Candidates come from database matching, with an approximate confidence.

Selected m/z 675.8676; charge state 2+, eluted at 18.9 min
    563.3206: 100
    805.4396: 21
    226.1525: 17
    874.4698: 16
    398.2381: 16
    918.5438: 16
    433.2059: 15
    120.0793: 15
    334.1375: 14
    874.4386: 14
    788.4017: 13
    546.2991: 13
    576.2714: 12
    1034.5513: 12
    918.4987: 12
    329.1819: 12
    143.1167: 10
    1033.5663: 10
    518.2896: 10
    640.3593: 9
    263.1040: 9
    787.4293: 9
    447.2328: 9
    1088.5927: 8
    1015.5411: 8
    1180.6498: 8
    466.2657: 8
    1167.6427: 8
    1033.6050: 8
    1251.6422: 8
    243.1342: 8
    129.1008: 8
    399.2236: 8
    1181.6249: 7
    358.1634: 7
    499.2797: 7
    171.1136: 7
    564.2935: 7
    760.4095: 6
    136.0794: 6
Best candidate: VAFDLEIPKTAF
Posterior probability: 99%
Calculated mass: 1349.7231 Da
Error: -1.8 ppm
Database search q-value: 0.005
Protein: Inter-alpha-trypsin inhibitor heavy chain H1 (ITIH1, P19827)
Position in protein: 85-96
Observed mass: 1349.721 Da
Order not fixed by the main ion series: E6-I7, K9-F12
Peaks accounted for: 563.32 y(5) | 805.44 y(7) | 398.24 internal PKTA | 918.54 y(8) | 433.21 b(4) | 120.08 imm(F) | 546.30 b(5) | 143.12 a(2) | 1033.57 y(9) | 263.10 internal FD | 787.43 y(7)-H2O | 1015.54 y(9)-H2O | 466.27 y(4) | 1167.64 b(11)-H2O | 1251.64 y(11) | 243.13 internal LE | 358.16 internal DLE | 171.11 b(2)

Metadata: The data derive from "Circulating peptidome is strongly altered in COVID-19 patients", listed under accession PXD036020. The biological source of the sample is Homo sapiens. Digestion protocol: none (no protease). Measured on Q Exactive Plus.